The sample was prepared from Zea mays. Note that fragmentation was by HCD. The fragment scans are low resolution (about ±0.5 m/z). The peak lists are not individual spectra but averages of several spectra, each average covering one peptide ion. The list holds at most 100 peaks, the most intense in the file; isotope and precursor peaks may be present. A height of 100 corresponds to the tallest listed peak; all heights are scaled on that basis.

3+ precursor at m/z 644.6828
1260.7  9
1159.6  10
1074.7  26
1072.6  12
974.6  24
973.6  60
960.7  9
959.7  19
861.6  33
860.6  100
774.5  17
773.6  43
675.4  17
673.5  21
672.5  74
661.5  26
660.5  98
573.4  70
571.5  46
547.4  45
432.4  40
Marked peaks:
mz,ion
432.4,y4+
547.4,y5+ +D
660.5,y6+ +I
773.6,y7+ +I
860.6,y8+ +S
959.7,y9+ +V
1074.7,y10+ +D
1260.7,y11+ +W
573.4,b5+
672.5,b6+ +V
973.6,b8+ +WD
1072.6,b9+ +V
1159.6,b10+ +S
571.5,b10-H2O++
661.5,y6+ isotope
673.5,b6+ isotope
774.5,y7+ isotope
861.6,y8+ isotope
960.7,y9+ isotope
974.6,b8+ isotope
Top hit: ANLHHVWDVSIIDTAIK - 99%
Chemical formula: C88H138N24O25; Calculated mass: 1931.0265 Da; Intensity explained: 98%; Bonds covered: 9 of 16